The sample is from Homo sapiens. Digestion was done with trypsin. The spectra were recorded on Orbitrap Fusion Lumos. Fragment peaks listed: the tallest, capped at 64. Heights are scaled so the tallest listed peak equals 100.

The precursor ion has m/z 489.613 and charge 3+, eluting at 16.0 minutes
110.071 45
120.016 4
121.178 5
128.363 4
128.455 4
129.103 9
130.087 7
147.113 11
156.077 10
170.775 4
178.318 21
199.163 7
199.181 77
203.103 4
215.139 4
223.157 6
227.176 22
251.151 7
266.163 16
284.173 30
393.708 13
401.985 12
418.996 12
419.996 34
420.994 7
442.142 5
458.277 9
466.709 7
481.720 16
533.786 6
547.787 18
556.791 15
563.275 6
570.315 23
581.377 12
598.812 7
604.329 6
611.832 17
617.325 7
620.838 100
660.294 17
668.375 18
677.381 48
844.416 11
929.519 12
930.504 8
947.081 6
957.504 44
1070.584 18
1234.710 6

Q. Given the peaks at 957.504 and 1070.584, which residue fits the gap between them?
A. The gap is 113.080, which matches leucine or isoleucine (L/I), residue mass 113.084.

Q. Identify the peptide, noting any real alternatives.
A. ILTTEGRN[+0.9840]ALIHK
Probability: 95%

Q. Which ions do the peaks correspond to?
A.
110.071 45 imm H
120.016 4 unassigned
121.178 5 unassigned
128.363 4 unassigned
128.455 4 unassigned
129.103 9 y1-H2O
130.087 7 y1-NH3
147.113 11 y1
156.077 10 unassigned
170.775 4 unassigned
178.318 21 unassigned
199.163 7 unassigned
199.181 77 a2
203.103 4 int. TT
215.139 4 int. LT
223.157 6 int. IH-CO
227.176 22 b2
251.151 7 int. IH
266.163 16 y2-H2O
284.173 30 y2
393.708 13 unassigned
401.985 12 unassigned
418.996 12 unassigned
419.996 34 unassigned
420.994 7 unassigned
442.142 5 unassigned
458.277 9 unassigned
466.709 7 unassigned
481.720 16 unassigned
533.786 6 unassigned
547.787 18 unassigned
556.791 15 unassigned
563.275 6 unassigned
570.315 23 y10^2+
581.377 12 y5
598.812 7 unassigned
604.329 6 unassigned
611.832 17 y11-H2O^2+
617.325 7 unassigned
620.838 100 y11^2+
660.294 17 unassigned
668.375 18 y12-H2O^2+
677.381 48 y12^2+
844.416 11 unassigned
929.519 12 unassigned
930.504 8 unassigned
947.081 6 unassigned
957.504 44 b9
1070.584 18 b10
1234.710 6 unassigned